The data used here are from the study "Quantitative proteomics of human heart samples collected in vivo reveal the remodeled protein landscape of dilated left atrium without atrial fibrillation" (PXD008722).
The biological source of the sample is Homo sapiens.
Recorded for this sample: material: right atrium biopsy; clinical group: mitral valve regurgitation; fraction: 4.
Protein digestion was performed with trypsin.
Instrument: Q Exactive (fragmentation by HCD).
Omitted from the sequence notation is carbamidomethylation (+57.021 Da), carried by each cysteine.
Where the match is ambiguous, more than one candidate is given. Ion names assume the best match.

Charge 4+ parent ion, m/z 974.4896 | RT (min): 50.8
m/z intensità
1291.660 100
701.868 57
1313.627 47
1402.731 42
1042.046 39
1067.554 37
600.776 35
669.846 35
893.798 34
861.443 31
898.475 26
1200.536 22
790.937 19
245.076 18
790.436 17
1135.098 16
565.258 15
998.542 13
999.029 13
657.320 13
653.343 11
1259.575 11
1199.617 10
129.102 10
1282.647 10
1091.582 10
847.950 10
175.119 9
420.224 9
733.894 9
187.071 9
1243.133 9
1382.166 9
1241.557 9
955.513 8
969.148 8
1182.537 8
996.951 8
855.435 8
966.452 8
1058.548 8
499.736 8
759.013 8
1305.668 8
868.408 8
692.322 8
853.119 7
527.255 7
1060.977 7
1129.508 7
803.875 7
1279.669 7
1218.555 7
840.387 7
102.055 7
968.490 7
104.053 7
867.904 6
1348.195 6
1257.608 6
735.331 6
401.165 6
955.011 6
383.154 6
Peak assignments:
175.119 → y1
669.846 → y13++
733.894 → y14++
790.436 → y15++
847.950 → y16++
898.475 → y17++
955.011 → y18++
1042.046 → y20++
1091.582 → y21++
1135.098 → y22++
1199.617 → y23++
1243.133 → y24++
1291.660 → y25++
861.443 → y25+++
1348.195 → y26++
499.736 → b8++
1129.508 → b9
565.258 → b9++
1200.536 → b10
600.776 → b10++
1313.627 → b11
657.320 → b11++
1282.647 → y25-H2O++
1182.537 → b10-H2O
245.076 → internal ED
401.165 → internal PSES
102.055 → imm. E
104.053 → imm. M
790.937 → y15++ M+1
955.513 → y18++ M+1
Rank 1: KHNLFEDNMALPSESVSSLTDLKPPTGSNQASPARR
Confidence: probable, 90%
Not ruled out: nothing close
Modifications: none | Theoretical neutral mass: 3893.9330 Da | Precursor error: -1.0 ppm | Matched intensity: 57% | Bond coverage: 16 of 35 | Source protein: Protein Niban 1 (NIBAN1, Q9BZQ8) | Protein's organism: Homo sapiens | Order not shown by the fragments: K1-N8, P24-R35